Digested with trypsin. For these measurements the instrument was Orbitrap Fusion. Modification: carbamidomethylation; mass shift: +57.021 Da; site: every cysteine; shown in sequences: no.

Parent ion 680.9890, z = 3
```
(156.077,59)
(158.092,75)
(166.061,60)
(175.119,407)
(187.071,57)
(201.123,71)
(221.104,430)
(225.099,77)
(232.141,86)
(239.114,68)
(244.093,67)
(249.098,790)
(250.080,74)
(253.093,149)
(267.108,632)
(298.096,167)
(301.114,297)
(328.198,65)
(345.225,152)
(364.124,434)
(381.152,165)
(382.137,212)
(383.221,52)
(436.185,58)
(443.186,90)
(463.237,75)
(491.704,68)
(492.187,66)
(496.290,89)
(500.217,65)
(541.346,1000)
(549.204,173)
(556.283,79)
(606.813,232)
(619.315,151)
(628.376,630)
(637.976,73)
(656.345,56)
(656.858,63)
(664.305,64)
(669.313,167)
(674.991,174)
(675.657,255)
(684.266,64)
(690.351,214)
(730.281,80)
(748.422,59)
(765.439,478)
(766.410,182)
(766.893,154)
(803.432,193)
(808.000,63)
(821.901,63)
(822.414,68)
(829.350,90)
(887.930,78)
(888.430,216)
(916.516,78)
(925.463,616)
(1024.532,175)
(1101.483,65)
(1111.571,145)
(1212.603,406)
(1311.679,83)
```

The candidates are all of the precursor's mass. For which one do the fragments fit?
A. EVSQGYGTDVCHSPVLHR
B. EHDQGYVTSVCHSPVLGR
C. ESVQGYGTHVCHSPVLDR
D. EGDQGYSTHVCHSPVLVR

B
Matches (b and y ions) = 2 for A, 21 for B, 2 for C and 2 for D.

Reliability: very high
Fragment annotation:
m/z 158.092: y1-NH3+
m/z 175.119: y1+
m/z 201.123: int(VT)
m/z 225.099: int(HS)
m/z 232.141: y2+
m/z 239.114: a2+
m/z 244.093: int(DQ)
m/z 249.098: b2-H2O+
m/z 253.093: int(HD)
m/z 267.108: b2+
m/z 298.096: int(CH)
m/z 328.198: y3-NH3+
m/z 345.225: y3+
m/z 364.124: b3-H2O+
m/z 381.152: int(HDQ)
m/z 382.137: b3+
m/z 383.221: y7++
m/z 463.237: y8++
m/z 492.187: b4-H2O+
m/z 500.217: b9-H2O++
m/z 541.346: y5+
m/z 549.204: b5-H2O+
m/z 556.283: y10++
m/z 606.813: y11++
m/z 628.376: y6+
m/z 637.976: y17+++
m/z 656.345: y12++
m/z 674.991: precursor-H2O+++
m/z 730.281: b6+
m/z 748.422: y7-NH3+
m/z 765.439: y7+
m/z 821.901: y15-NH3++
m/z 829.350: b7+
m/z 887.930: y16++
m/z 925.463: y8+
m/z 1024.532: y9+
m/z 1111.571: y10+
m/z 1212.603: y11+
m/z 1311.679: y12+
Further peaks fit a co-eluting peptide: DANAALLAAQSGTR, 2+, precursor 679.85. Ions: b2+ 187.071, b3+ 301.114, b5+ 443.186, y6+ 619.315, y7+ 690.351, y8+ 803.432, y9+ 916.516